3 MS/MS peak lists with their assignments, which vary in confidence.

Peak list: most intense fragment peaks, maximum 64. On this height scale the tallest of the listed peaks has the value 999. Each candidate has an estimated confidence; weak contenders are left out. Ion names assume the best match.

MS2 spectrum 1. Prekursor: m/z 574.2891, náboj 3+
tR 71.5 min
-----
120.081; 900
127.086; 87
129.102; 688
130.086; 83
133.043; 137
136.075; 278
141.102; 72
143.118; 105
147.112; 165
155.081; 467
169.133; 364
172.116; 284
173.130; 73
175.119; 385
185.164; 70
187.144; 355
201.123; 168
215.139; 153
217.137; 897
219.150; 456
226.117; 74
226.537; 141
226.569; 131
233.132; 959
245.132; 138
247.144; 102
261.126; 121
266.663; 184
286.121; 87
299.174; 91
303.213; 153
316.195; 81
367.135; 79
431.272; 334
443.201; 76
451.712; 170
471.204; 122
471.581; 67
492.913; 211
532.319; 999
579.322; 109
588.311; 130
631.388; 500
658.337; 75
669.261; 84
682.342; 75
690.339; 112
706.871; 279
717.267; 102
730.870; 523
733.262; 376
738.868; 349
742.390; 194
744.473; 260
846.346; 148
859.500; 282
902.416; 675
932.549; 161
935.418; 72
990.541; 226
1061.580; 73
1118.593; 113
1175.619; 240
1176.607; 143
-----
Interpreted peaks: 175.119 (y1+), 233.132 (a2+), 261.126 (b2+), 266.663 (y5++), 286.121 (internal PGM), 303.213 (y2+), 316.195 (y6++), 431.272 (y4+), 471.204 (internal PGMGGA), 532.319 (y5+), 588.311 (y12++), 631.388 (y6+), 682.342 (y14++), 730.870 (y15++), 744.473 (y7+), 859.500 (y8+), 990.541 (y9+), 1061.580 (y10+), 1118.593 (y11+), 1175.619 (y12+)
Matches:
1. M[+15.9949]IPGMGGAMDLVTGAKR	0.65
2. MIPGM[+15.9949]GGAMDLVTGAKR	0.30
The peaks do not settle the modification site.

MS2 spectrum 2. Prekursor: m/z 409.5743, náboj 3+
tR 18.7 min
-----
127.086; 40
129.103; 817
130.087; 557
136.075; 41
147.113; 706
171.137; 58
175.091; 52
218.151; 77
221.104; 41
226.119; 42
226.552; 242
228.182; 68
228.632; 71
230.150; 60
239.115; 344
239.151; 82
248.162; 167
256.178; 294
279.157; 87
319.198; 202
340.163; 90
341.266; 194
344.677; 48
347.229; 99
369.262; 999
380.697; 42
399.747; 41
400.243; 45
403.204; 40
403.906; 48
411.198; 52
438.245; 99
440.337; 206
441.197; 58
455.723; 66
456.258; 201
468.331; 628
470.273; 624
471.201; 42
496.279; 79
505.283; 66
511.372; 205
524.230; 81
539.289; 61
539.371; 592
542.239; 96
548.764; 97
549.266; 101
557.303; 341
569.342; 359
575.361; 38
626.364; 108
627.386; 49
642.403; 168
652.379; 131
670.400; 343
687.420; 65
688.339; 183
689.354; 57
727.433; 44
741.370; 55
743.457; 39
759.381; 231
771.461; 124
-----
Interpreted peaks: 129.103 (y1-H2O+), 130.087 (y1-NH3+), 147.113 (y1+), 218.151 (y2+), 221.104 (internal TH-H2O), 228.182 (a2+), 228.632 (y4++), 239.115 (internal TH), 239.151 (b2-NH3+), 256.178 (b2+), 279.157 (y5++), 319.198 (y3+), 340.163 (internal THT), 341.266 (a3+), 344.677 (y6++), 369.262 (b3+), 403.204 (internal VAMT), 411.198 (internal THTA), 438.245 (y4-H2O+), 440.337 (a4+), 456.258 (y4+), 468.331 (b4+), 471.201 (internal MTHT), 496.279 (b9-H2O++), 505.283 (b9++), 511.372 (a5+), 539.371 (b5+), 557.303 (y5+), 741.370 (y7-H2O+), 743.457 (a7+), 759.381 (y7+), 771.461 (b7+)
Matches:
1. RVIVAMTHTAK	0.99
Chemical formula: C53H95N17O14S
Backbone bonds with an ion: 9 of 10

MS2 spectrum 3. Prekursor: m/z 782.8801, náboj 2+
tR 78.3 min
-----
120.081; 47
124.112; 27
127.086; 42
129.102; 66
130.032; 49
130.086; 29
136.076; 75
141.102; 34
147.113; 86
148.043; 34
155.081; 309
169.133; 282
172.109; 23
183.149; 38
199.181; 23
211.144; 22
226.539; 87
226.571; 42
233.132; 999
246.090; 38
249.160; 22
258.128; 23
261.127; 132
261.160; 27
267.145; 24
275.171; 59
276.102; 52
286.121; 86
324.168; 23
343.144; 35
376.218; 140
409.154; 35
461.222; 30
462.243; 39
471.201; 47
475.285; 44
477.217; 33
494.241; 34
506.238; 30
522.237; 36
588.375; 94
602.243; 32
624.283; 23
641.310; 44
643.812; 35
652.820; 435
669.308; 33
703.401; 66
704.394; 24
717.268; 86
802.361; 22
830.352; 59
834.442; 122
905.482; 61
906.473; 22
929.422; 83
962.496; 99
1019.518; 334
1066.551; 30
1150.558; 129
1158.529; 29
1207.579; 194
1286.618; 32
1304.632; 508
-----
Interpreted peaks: 127.086 (internal PG-CO), 129.102 (y1-H2O+), 130.086 (y1-NH3+), 147.113 (y1+), 155.081 (internal PG), 183.149 (internal IP-CO), 211.144 (internal IP), 233.132 (a2+), 246.090 (internal GMG), 261.127 (b2+), 275.171 (y3+), 286.121 (internal PGM), 343.144 (internal PGMG), 376.218 (y4+), 471.201 (internal PGMGGA), 475.285 (y5+), 588.375 (y6+), 643.812 (y14-H2O++), 652.820 (y14++), 703.401 (y7+), 834.442 (y8+), 905.482 (y9+), 962.496 (y10+), 1019.518 (y11+), 1150.558 (y12+), 1207.579 (y13+), 1286.618 (y14-H2O+), 1304.632 (y14+)
Matches:
1. M[+15.9949]IPGMGGAMDLVTGAK	0.99
Chemical formula: C65H113N17O21S3
Backbone bonds with an ion: 13 of 15

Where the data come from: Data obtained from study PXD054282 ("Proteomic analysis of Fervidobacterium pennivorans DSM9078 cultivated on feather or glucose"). Material from Fervidobacterium pennivorans DSM 9078 was analysed. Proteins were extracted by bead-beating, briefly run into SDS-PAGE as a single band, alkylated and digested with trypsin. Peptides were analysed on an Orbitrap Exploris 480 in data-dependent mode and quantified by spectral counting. Proteolysis: trypsin. Instrument of acquisition: Orbitrap Exploris 480.